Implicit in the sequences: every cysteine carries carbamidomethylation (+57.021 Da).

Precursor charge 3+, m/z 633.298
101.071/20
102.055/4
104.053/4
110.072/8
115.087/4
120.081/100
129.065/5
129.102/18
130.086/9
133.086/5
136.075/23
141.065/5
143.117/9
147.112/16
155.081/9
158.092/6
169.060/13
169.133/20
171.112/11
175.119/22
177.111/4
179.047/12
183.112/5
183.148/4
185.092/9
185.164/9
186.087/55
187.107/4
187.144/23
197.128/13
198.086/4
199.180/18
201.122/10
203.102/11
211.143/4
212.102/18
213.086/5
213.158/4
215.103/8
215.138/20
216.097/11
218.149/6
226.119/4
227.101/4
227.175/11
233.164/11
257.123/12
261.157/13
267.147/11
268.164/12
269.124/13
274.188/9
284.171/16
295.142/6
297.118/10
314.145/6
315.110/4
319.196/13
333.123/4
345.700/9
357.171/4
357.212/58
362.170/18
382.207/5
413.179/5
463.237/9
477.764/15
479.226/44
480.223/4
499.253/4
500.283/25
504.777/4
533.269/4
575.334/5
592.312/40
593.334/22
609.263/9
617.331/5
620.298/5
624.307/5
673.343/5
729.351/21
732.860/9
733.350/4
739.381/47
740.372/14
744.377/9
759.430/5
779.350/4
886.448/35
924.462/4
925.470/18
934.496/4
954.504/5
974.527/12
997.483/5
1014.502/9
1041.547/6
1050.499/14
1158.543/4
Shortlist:
  ANAGPNTNGSQFFICTAK (firm)
Modifications: only the fixed ones | Calculated monoisotopic mass: 1896.8788 Da | Order not fixed by the main ion series: A1-N2, P5-N8, G9-S10
Fragment annotation: 101.071 [imm(Q)]; 120.081 [imm(F)]; 129.102 [y1-18]; 130.086 [y1-17]; 147.112 [y1]; 158.092 [a2]; 169.060 [b2-17]; 186.087 [b2]; 201.122 [y2-17]; 218.149 [y2]; 226.119 [internal AGP]; 257.123 [b3]; 269.124 [internal GPN]; 297.118 [b4-17]; 314.145 [b4]; 315.110 [internal CTA-18]; 319.196 [y3]; 333.123 [internal CTA]; 479.226 [y4]; 592.312 [y5]; 609.263 [b7-17]; 739.381 [y6]; 779.350 [b9-18]; 886.448 [y7]; 997.483 [y8-17]; 1014.502 [y8]; 1158.543 [y10]

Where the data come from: Organism of origin: Homo sapiens. Experimental condition: material: colorectal tissue, microdissected cells (FFPE); clinical group: normal mucosa. These are HCD spectra.